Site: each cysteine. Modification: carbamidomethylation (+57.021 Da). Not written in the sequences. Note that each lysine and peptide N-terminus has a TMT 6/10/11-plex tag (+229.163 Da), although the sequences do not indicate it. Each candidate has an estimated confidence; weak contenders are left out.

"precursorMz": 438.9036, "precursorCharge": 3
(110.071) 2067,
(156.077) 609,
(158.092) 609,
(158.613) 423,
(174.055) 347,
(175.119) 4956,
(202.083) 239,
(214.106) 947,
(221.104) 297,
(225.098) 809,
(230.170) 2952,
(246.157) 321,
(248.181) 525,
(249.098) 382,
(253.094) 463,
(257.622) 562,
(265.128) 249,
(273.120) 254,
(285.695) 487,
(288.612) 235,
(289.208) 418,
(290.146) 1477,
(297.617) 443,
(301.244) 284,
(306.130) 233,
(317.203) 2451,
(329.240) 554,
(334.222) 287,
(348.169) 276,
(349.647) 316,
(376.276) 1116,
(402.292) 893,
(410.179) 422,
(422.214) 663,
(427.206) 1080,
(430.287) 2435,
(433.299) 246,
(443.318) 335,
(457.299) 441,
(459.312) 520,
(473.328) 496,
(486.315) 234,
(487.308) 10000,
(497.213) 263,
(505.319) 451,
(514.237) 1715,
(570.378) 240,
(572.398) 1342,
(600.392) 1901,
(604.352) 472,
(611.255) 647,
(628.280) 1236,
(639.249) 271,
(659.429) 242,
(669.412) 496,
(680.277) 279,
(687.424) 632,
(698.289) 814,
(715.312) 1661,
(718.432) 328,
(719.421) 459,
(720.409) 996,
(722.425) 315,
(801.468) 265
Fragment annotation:
* 110.071 = H immonium
* 158.092 = y1-17
* 175.119 = y1
* 202.083 = int(SN)
* 214.106 = y3^2
* 225.098 = int(SH)
* 230.170 = tag ion
* 253.094 = int(HD)
* 257.622 = y4^2
* 273.120 = y2-17
* 289.208 = a1
* 290.146 = y2
* 306.130 = y5-17^2
* 317.203 = b1
* 349.647 = y6-17^2
* 402.292 = a2
* 410.179 = y3-17
* 427.206 = y3
* 430.287 = b2
* 459.312 = a3
* 487.308 = b3
* 497.213 = y4-17
* 514.237 = y4
* 572.398 = a4
* 600.392 = b4
* 611.255 = y5-17
* 628.280 = y5
* 659.429 = a5
* 669.412 = b5-18
* 687.424 = b5
* 698.289 = y6-17
* 715.312 = y6
* 801.468 = b6
Suggested sequence: SLGLSNSHDR (prob. 0.99)
Modifications: only the fixed ones | Calculated mass: 1313.6891 Da | Error: -0.1 ppm | Matched intensity: 78% | Bond coverage: 9 of 9 | Precursor neutral mass: 1313.689 Da | Residues the ladder does not order: none

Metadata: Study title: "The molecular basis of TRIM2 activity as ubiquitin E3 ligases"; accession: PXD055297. Species listed for the study: Homo sapiens and Mus musculus. Experimental condition: method: TMT isobaric labelling, high pH reversed-phase fractionation, nanoLC-MS/MS DDA; fraction: fraction 10. Peptides were generated by digestion with trypsin. Note that fragmentation was by HCD.